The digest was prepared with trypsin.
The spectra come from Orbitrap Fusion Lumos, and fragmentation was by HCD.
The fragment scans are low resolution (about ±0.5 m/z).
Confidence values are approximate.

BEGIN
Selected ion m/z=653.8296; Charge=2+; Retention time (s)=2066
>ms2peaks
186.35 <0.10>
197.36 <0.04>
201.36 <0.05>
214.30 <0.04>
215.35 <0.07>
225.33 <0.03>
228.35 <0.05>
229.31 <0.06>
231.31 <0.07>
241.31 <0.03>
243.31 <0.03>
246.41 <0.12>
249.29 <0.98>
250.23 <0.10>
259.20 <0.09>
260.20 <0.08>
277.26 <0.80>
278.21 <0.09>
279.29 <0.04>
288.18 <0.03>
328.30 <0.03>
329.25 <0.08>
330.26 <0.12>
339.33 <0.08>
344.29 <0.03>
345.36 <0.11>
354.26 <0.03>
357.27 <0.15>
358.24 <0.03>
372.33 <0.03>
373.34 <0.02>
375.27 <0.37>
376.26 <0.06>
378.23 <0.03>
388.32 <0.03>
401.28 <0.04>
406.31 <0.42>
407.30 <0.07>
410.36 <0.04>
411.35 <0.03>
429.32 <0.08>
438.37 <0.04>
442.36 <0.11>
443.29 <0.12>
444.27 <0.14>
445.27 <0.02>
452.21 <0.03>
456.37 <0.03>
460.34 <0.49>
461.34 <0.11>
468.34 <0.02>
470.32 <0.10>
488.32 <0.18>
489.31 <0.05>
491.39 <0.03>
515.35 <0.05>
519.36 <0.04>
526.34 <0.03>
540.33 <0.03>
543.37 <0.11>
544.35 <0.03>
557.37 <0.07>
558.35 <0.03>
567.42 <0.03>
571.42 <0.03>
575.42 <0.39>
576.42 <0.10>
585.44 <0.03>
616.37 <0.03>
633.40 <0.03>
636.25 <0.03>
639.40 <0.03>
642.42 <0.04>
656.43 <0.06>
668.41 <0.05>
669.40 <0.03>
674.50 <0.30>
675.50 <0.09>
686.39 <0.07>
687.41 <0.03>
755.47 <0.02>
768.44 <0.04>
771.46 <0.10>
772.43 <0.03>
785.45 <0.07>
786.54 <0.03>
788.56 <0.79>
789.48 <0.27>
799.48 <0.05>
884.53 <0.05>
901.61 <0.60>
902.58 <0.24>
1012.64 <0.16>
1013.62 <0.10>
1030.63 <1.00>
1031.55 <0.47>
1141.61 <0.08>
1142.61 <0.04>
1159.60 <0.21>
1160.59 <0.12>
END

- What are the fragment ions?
  228.35,y2-H2O
229.31,y2-NH3
246.41,y2
249.29,a2
259.20,b2-H2O
277.26,b2
328.30,y3-NH3
345.36,y3
378.23,a3
388.32,b3-H2O
406.31,b3
407.30,b3 isotope
442.36,y4-H2O or y8-H2O++
443.29,y4-NH3
460.34,y4
461.34,y4 isotope
491.39,a4
519.36,b4
557.37,y5-H2O
575.42,y5
576.42,y5 isotope
616.37,b5-NH3
633.40,b5
656.43,y6-H2O
674.50,y6
675.50,y6 isotope
771.46,y7-NH3
772.43,y7-NH3 isotope
788.56,y7
789.48,y7 isotope
901.61,y8
902.58,y8 isotope
1012.64,y9-H2O
1030.63,y9
1031.55,y9 isotope
1141.61,y10-H2O
1159.60,y10

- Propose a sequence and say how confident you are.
  FEELNVDDVVK (0.99)

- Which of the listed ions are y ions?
  y2, y3, y4, y5, y6, y7, y8, y9 and y10.

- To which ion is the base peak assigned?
  What appears at m/z 1030.63 is y9, namely the last 9 residues (ELNVDDVVK), charge 1+.